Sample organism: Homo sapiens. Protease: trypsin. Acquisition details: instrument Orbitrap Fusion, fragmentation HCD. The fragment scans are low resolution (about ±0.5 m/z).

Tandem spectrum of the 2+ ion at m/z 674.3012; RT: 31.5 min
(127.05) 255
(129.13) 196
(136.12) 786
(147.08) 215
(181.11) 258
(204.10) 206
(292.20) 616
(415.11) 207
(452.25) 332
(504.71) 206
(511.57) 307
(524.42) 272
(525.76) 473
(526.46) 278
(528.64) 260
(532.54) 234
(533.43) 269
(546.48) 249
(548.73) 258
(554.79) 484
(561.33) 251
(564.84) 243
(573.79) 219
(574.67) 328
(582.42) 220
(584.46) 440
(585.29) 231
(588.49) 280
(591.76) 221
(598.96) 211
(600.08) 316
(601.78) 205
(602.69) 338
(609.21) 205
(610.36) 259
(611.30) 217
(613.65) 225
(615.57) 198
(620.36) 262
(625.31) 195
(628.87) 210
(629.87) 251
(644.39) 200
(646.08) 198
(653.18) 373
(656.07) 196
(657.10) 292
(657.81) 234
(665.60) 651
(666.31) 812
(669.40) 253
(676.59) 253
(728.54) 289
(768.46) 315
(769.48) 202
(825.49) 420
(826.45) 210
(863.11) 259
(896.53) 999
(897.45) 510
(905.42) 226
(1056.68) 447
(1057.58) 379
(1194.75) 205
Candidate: YQC(+57.02)PAGC(+57.02)LNHK
How sure: 0.95
PTMs: carbamidomethylation on C3 and carbamidomethylation on C7
Bond coverage: 5 of 10
Protein match: Cysteine-rich secretory protein LCCL domain-containing 2 (CRISPLD2, Q9H0B8)
Taxon: Homo sapiens
Observed mass: 1346.588 Da
Fragment annotation:
mz,ion
896.53,y8
665.60,prec-18^2
292.20,b2
897.45,y8 M+1
1056.68,y9
1057.58,y9 M+1
452.25,b3
511.57,y4
728.54,y6
620.36,b5
147.08,y1
129.13,y1-18